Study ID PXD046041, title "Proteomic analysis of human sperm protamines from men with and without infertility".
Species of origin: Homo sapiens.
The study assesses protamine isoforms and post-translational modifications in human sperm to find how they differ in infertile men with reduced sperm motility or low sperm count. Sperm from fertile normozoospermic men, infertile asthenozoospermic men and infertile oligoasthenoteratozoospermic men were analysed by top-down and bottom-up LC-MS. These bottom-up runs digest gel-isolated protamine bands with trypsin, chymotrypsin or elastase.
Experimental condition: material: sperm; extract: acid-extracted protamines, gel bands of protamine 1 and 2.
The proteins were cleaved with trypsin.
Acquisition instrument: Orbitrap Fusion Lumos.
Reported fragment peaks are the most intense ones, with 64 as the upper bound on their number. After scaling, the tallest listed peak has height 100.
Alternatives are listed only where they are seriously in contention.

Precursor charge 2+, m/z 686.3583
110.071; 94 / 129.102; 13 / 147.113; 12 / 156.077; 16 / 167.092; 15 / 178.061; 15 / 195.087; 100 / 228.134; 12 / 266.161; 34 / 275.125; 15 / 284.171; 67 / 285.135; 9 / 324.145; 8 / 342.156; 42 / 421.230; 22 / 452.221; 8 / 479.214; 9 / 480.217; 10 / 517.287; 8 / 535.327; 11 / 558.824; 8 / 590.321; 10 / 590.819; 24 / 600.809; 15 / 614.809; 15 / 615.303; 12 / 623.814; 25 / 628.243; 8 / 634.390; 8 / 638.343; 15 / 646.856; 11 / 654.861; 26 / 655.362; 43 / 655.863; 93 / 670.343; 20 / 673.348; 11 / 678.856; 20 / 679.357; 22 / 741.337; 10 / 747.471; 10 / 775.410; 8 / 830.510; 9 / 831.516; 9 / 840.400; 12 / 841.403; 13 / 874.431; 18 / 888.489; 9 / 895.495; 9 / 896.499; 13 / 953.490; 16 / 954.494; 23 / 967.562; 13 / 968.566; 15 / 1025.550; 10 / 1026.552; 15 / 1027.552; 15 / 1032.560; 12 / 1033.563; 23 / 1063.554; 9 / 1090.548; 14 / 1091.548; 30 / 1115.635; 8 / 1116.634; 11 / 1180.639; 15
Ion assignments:
147.11,y1
284.17,y2
421.23,y3
195.09,b2
342.16,b3
479.21,b4
129.10,y1-H2O
266.16,y2-H2O
517.29,y4-NH3
324.15,b3-H2O
167.09,a2
110.07,immonium H
Candidate: GHFHM(+15.99)IVIHHK (confident)
Mods: oxidation on M5
Elemental formula: C63H94N20O13S
Precursor error: -0.7 ppm
Explained intensity: 34%
Bond coverage: 6 of 10
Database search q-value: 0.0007
Taxon: Homo sapiens
Residues the ladder does not order: G1-H2, M5-I8